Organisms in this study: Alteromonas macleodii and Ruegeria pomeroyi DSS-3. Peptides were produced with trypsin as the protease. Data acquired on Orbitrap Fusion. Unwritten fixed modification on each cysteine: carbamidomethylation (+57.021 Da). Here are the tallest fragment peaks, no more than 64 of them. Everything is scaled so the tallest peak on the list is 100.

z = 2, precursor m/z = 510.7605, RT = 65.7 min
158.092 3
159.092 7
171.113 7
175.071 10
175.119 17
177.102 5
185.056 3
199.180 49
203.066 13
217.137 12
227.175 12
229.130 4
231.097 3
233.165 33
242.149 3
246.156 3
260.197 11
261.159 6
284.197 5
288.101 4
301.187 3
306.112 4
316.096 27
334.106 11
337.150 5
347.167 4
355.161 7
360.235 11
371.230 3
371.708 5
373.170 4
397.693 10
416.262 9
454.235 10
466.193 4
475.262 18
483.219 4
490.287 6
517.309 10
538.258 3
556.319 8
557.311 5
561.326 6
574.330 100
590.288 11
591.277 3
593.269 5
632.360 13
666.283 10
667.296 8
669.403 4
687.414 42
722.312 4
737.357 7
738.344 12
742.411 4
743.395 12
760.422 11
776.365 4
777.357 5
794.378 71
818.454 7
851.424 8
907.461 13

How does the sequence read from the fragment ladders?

A precursor at m/z 510.7605 with charge 2+ means a neutral mass of 1019.506 Da.

y ions read from the C-terminal end; the starting point is water plus a proton (19.018):
y1 175.119: +156.101 = R
y2 246.156: +71.037 = A
y4 416.262: +170.106 = tentatively A + V, or G + L/I, order unknown
y5 517.309: +101.047 = T
y6 574.330: +57.021 = G
y7 687.414: +113.084 = L/I
y8 818.454: +131.040 = M
End of the y ladder to MH+: 202.06 = tentatively A + M, or D + S, order unknown

b ions read from the N-terminal end; the starting point is a proton (1.007):
b2 203.066: +202.059 = tentatively A + M, or D + S, order unknown
b3 334.106: +131.040 = M

Together the steps give [gap 202.059]MLGT[gap 170.106]AR, with each open stretch written as its mass. Read L as L or I.

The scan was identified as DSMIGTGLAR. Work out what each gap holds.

202.059 = DS (calculated 202.059)
170.106 = GL (calculated 170.106)
Whole peptide: calculated 1019.507 Da, measured 1019.506.

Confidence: 0.99
Fragment annotation: y1-NH3+ = 158.092, a2+ = 175.071, y1+ = 175.119, b2-H2O+ = 185.056, b2+ = 203.066, y2-NH3+ = 229.130, internal GLA = 242.149, y2+ = 246.156, a3+ = 306.112, b3-H2O+ = 316.096, b3+ = 334.106, y4+ = 416.262, y5+ = 517.309, y6-H2O+ = 556.319, y6+ = 574.330, y7-H2O+ = 669.403, y7+ = 687.414, y8+ = 818.454
Probable co-eluting peptide: LLGFDDRGK (2+), giving b2+ = 227.175, b3+ = 284.197, y3+ = 360.235, y4+ = 475.262, y5+ = 590.288, y6+ = 737.357, y7+ = 794.378, y8+ = 907.461